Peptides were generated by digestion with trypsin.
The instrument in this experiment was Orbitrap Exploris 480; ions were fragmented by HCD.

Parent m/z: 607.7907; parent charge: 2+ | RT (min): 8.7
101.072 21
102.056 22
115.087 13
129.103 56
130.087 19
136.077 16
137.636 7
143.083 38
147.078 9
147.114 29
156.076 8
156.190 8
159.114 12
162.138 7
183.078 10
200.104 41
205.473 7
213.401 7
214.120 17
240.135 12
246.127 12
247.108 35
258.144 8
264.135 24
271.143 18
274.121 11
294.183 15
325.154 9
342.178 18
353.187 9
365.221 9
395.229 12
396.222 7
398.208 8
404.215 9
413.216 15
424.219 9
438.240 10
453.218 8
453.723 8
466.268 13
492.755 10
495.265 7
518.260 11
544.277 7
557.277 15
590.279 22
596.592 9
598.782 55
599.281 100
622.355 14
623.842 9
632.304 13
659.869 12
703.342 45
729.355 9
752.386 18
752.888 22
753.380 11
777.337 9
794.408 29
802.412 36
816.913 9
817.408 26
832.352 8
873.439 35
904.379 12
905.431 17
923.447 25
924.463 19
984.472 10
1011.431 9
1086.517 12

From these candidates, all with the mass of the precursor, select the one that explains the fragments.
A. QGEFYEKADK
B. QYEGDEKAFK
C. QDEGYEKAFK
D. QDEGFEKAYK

QYEGDEKAFK, choice B. b and y ions with a match: 3 for A, 7 for B, 5 for C and 2 for D.

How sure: 0.99
Interpreted peaks: a1 = 101.072, Imm-E = 102.056, y1-H2O = 129.103, y1-NH3 = 130.087, Imm-Y = 136.077, y1 = 147.114, a2 = 264.135, b2-H2O = 274.121, y2 = 294.183, y3 = 365.221, precursor-H2O^2+ = 598.782, precursor-NH3^2+ = 599.281, y5 = 622.355, y7 = 794.408, b7-H2O = 832.352, b8-NH3 = 904.379, y8 = 923.447, y9 = 1086.517